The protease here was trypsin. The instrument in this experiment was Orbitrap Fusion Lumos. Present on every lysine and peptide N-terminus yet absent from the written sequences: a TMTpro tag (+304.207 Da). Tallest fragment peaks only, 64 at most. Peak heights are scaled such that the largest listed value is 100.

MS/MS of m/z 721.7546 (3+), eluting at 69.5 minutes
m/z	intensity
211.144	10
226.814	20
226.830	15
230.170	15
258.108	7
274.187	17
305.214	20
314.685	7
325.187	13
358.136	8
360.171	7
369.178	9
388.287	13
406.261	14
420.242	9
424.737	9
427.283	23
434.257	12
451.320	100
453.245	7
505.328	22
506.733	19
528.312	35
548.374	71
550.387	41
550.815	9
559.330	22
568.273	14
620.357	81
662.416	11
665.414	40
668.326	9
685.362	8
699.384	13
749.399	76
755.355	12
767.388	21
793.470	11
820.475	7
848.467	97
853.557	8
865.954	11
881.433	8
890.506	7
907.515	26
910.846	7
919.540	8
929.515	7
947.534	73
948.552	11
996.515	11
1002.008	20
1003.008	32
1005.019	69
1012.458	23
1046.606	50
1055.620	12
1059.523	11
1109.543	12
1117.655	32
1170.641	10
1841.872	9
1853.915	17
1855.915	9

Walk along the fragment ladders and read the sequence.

The neutral mass is 2162.242 Da for the 3+ precursor at m/z 721.7546.

From a start of water plus a proton (19.018), the y ions read from the C-terminal end:
y1 451.320: +432.302 = K(+304.21)
y2 550.387: +99.067 = V
y3 665.414: +115.027 = D
y4 793.470: +128.056 = Q
y5 907.515: +114.045 = N
y7 1117.655: +210.140 = possibly L/I + P (order not shown)
Interval from the last y ion to the full peptide (MH+): 1045.59 = a gap, not read here

b ions, from the N-terminus, starting at a proton (1.007):
b1 406.261: +405.254 = T with the terminal +304.21
b2 505.328: +99.067 = V
b3 620.357: +115.029 = tentatively D
b4 749.399: +129.042 = E
b5 848.467: +99.068 = V
b6 947.534: +99.067 = V
b7 1046.606: +99.072 = V

Putting the steps together: TV(115.029 Da)EVVV(210.140 Da)NQDVK. This is not a full sequence.

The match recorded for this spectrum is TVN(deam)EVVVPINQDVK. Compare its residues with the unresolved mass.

N(deam) accounts for the 115.029 gap (calc. 115.027).
PI accounts for the 210.140 gap (calc. 210.137).
Its calculated mass is 2162.244 Da, and the precursor gives 2162.242.

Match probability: 0.99
Ions assigned: y1 = 451.320 | y2 = 550.387 | y3 = 665.414 | y4 = 793.470 | y5 = 907.515 | y7 = 1117.655 | y7++ = 559.330 | b1 = 406.261 | b2 = 505.328 | b3 = 620.357 | b4 = 749.399 | b5 = 848.467 | b6 = 947.534 | b7 = 1046.606 | y7-NH3++ = 550.815 | a5 = 820.475 | a6 = 919.540 | internal PI = 211.144 | internal PIN = 325.187 | internal NQD = 358.136 | internal PINQ = 453.245 | internal PINQD = 568.273 | cleaved tag = 305.214